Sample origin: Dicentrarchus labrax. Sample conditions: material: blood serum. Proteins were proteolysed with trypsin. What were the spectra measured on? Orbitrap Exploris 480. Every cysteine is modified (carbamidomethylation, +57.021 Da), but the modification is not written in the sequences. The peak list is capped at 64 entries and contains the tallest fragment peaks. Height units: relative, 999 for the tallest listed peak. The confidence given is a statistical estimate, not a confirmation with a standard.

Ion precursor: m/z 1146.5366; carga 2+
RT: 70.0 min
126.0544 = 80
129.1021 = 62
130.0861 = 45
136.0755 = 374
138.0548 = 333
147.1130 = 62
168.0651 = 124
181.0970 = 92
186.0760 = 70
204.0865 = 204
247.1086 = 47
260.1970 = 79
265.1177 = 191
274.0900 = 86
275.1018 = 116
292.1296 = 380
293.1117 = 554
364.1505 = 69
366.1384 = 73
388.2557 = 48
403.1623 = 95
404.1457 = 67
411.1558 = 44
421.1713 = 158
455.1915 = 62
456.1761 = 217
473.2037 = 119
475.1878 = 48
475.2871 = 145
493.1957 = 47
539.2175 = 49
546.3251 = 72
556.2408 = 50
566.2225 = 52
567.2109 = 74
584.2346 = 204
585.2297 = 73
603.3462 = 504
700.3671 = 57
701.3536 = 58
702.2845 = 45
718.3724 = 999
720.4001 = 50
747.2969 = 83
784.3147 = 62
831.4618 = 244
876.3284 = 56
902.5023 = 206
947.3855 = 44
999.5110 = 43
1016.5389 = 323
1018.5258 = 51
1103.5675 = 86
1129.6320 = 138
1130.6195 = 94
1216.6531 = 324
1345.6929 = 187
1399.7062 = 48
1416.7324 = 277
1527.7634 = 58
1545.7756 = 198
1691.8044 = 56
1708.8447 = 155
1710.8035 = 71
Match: YEYQYEAESLNAIN(deam)GASQLK
Probability correct: 99%
Other contenders: -
Molecular formula: C101H150N24O37
Error: -0.3 ppm
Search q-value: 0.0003
Source protein: Vitellogenin domain-containing protein (apobb.1, A0A8C4GX89)
Residues: 40-59
Species: Dicentrarchus labrax
Neutral mass: 2291.059 Da
Peak annotations:
126.0544 = 80 n/a
129.1021 = 62 y1-H2O
130.0861 = 45 y1-NH3
136.0755 = 374 Imm-Y
138.0548 = 333 n/a
147.1130 = 62 y1
168.0651 = 124 n/a
181.0970 = 92 n/a
186.0760 = 70 n/a
204.0865 = 204 n/a
247.1086 = 47 n/a
260.1970 = 79 y2
265.1177 = 191 a2
274.0900 = 86 n/a
275.1018 = 116 b2-H2O
292.1296 = 380 internal YQ
293.1117 = 554 b2
364.1505 = 69 internal YEA
366.1384 = 73 n/a
388.2557 = 48 y3
403.1623 = 95 internal EYQ-H2O
404.1457 = 67 n/a
411.1558 = 44 n/a
421.1713 = 158 internal EYQ
455.1915 = 62 internal YQY
456.1761 = 217 b3
473.2037 = 119 n/a
475.1878 = 48 n/a
475.2871 = 145 y4
493.1957 = 47 internal YEAE
539.2175 = 49 n/a
546.3251 = 72 y5
556.2408 = 50 a4
566.2225 = 52 b4-H2O
567.2109 = 74 b4-NH3
584.2346 = 204 b4
585.2297 = 73 n/a
603.3462 = 504 y6
700.3671 = 57 y7-H2O
701.3536 = 58 y7-NH3
702.2845 = 45 n/a
718.3724 = 999 y7
720.4001 = 50 n/a
747.2969 = 83 b5
784.3147 = 62 n/a
831.4618 = 244 y8
876.3284 = 56 n/a
902.5023 = 206 y9
947.3855 = 44 b7
999.5110 = 43 y10-NH3
1016.5389 = 323 y10
1018.5258 = 51 n/a
1103.5675 = 86 n/a
1129.6320 = 138 n/a
1130.6195 = 94 n/a
1216.6531 = 324 y12
1345.6929 = 187 y13
1399.7062 = 48 y14-NH3
1416.7324 = 277 y14
1527.7634 = 58 y15-H2O
1545.7756 = 198 y15
1691.8044 = 56 y16-NH3
1708.8447 = 155 y16
1710.8035 = 71 n/a